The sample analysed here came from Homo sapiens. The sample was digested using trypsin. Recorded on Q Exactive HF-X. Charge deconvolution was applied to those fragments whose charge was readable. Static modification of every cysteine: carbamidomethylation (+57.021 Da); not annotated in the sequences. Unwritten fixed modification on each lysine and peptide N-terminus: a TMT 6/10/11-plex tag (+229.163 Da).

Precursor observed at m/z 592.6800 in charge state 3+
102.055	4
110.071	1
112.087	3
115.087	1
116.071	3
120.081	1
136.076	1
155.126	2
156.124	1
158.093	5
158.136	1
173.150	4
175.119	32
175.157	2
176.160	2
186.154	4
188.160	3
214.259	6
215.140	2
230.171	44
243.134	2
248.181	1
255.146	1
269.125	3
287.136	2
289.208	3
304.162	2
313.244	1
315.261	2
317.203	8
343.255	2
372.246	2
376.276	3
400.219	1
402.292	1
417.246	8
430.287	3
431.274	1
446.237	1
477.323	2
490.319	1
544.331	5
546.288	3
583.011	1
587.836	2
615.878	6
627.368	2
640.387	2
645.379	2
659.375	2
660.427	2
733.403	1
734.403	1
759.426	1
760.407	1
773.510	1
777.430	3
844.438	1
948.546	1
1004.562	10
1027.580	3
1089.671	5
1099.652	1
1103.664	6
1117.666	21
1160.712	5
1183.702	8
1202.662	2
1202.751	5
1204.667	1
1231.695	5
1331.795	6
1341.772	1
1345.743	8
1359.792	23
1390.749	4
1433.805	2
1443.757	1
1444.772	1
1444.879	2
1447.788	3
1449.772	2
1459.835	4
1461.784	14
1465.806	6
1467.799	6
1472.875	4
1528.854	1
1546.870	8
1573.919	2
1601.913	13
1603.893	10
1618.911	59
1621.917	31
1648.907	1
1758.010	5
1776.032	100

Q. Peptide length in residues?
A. Length: 11 residues.

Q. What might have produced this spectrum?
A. SLNESKIEIER, 99%

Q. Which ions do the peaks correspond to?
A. y1 (175.119); y2 (304.162); y3 (417.246); y4 (546.288); y5 (659.375); y7 (1103.664); y10 (1459.835); b1 (317.203); b2 (430.287); b3 (544.331); b5 (760.407); b6 (1117.666); b7^2 (615.878); b8 (1359.792); b9 (1472.875); b10 (1601.913); y1-17 (158.093); y2-17 (287.136); y3-17 (400.219); b6-18 (1099.652); b8-18 (1341.772); a1 (289.208); a2 (402.292); a6 (1089.671); a8 (1331.795); a9 (1444.879); a10 (1573.919); parent (1776.032); E immonium (102.055); R-17 immonium (112.087); tag ion (230.171)

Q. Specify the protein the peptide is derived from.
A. Desmoplakin (DSP, P15924), residues 1695 to 1705.

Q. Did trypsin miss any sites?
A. Uncut after K6; total 1.